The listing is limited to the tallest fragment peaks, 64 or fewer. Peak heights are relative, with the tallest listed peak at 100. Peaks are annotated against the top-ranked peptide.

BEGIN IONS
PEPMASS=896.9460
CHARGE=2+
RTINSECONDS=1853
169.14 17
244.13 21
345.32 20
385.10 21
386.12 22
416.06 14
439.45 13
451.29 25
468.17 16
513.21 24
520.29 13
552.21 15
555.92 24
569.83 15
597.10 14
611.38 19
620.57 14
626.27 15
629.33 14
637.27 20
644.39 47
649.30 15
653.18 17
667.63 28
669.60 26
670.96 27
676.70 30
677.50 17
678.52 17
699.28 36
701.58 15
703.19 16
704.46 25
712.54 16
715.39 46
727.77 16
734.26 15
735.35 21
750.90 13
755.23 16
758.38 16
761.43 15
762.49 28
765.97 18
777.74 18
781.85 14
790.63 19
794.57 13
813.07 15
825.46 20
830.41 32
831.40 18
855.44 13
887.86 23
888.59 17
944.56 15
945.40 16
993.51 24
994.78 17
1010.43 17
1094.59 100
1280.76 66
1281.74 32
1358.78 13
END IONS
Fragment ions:
* 644.39 = y6
* 715.39 = y7 +A
* 830.41 = y8 +D
* 993.51 = y9 +Y
* 1094.59 = y10 +T
* 1280.76 = y11 +W
* 762.49 = y13^2+ +DK
* 813.07 = y14^2+ +T
* 169.14 = b2 +PA
* 385.10 = b4 +TD
* 513.21 = b5 +K
* 699.28 = b6 +W
* 945.40 = b8-H2O
* 887.86 = parent-H2O^2+
* 831.40 = y8 isotope
* 1281.74 = y11 isotope
Proposed sequence: PATDKWTYDAPLTTGR (0.99)
Calculated mass: 1791.8792 Da | Mass error: -1.0 ppm | Species: Ruminiclostridium cellulolyticum | Neutral mass: 1791.877 Da | Specificity: one end was not made by the enzyme | Order taken from the database: P1-A2, P11-R16

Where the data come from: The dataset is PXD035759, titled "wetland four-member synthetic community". A four-species synthetic wetland community (cellulolytic fermenter, sulfate reducer, hydrogenotrophic and acetoclastic methanogens) was grown on cellulose for 7 days, with or without daily sulfate addition, to study cross-feeding and the response to sulfate intrusion. Protein cleavage by trypsin. Instrument used: LTQ Orbitrap Elite. Fragmentation used: HCD. Expect fragment mass errors of up to 0.5 m/z.